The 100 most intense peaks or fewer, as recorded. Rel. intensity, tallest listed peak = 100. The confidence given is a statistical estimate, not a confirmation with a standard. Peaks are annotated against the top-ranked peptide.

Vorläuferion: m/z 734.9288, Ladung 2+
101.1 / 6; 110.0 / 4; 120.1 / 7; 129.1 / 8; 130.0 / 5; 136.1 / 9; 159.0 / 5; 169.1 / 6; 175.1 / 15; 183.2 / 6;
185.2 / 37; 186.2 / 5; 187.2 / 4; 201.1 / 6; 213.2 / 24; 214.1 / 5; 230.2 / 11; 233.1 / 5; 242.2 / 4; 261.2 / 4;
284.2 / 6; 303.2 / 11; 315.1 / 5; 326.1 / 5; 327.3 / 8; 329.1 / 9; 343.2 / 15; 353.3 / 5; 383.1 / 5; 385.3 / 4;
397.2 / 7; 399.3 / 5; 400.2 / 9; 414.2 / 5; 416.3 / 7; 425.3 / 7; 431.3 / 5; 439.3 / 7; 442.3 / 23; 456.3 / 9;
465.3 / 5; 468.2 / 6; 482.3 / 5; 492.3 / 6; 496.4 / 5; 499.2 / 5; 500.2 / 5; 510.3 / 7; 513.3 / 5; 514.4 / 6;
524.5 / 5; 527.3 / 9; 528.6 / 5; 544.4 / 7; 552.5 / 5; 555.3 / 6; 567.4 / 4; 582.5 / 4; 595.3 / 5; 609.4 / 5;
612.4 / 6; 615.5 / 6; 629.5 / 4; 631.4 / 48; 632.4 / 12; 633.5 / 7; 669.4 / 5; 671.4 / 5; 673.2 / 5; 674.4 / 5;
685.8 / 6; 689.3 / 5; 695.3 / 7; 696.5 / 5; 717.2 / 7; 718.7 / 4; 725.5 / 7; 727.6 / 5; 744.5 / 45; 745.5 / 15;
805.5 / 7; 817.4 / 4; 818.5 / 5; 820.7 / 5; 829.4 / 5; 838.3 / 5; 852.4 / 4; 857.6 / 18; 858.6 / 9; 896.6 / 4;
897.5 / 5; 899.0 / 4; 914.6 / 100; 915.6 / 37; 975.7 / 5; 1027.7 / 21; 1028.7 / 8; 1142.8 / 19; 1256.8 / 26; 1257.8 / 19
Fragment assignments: 175.1 y1, 303.2 y2, 416.3 y3, 544.4 y4, 631.4 y5, 744.5 y6, 857.6 y7, 914.6 y8, 1027.7 y9, 1142.8 y10, 1256.8 y11, 213.2 b2, 327.3 b3, 442.3 b4, 555.3 b5, 612.4 b6, 725.5 b7, 399.3 y3-NH3, 727.6 y6-NH3, 896.6 y8-H2O, 425.3 b4-NH3, 595.3 b6-NH3, 820.7 b8-H2O, 185.2 a2, 414.2 a4, 527.3 y4-NH3 or a5, 632.4 y5 13C, 745.5 y6 13C, 858.6 y7 13C, 915.6 y8 13C, 1028.7 y9 13C, 1257.8 y11 13C
Proposed peptide: LVNDLGLLSQLQR
Estimated confidence: 99%
Theoretical neutral mass: 1467.8409 Da
Precursor mass error: +1.4 ppm
Residues the ladder does not order: L1-V2

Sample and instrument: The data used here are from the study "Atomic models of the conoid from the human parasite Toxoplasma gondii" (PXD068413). The sample was taken from Toxoplasma gondii. Proteins were cut into peptides with trypsin. The instrument was Orbitrap Eclipse. The fragment scans are low resolution (about ±0.5 m/z).